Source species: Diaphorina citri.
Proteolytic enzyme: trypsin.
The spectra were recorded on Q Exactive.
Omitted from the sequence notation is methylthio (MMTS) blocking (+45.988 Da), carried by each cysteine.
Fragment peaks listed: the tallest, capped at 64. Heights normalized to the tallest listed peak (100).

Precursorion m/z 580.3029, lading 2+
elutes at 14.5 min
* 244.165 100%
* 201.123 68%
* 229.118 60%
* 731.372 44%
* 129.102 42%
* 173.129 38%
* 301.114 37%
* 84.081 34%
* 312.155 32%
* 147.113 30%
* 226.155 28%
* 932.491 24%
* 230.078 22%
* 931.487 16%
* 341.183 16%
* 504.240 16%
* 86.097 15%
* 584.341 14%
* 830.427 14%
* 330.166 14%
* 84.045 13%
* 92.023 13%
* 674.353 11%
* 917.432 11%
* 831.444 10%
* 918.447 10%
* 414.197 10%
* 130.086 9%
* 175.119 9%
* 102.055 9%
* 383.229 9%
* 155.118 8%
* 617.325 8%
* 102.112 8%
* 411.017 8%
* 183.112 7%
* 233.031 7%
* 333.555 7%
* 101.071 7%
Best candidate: VETVGGAGENVK
ID confidence: 99%
Modifications: none; Molecular formula: C48H82N14O19; Calculated mass: 1158.5881 Da; Precursor error: +2.7 ppm; Share of listed intensity explained: 47%; Cleavages seen: 6 of 11; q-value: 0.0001; Observed mass: 1158.591 Da
Ions assigned: 147.113 (y1) | 617.325 (y6) | 674.353 (y7) | 731.372 (y8) | 931.487 (y10) | 229.118 (b2) | 330.166 (b3) | 129.102 (y1-H2O) | 130.086 (y1-NH3) | 312.155 (b3-H2O) | 201.123 (a2) | 84.045 (E-H2O immonium) | 84.081 (K-NH3 immonium) | 102.055 (E immonium)
Probable co-eluting peptide: NDALYPKDPK (2+, m/z 580.80): 230.078 (b2) | 244.165 (y2) | 301.114 (b3) | 414.197 (b4) | 584.341 (y5) | 917.432 (b8)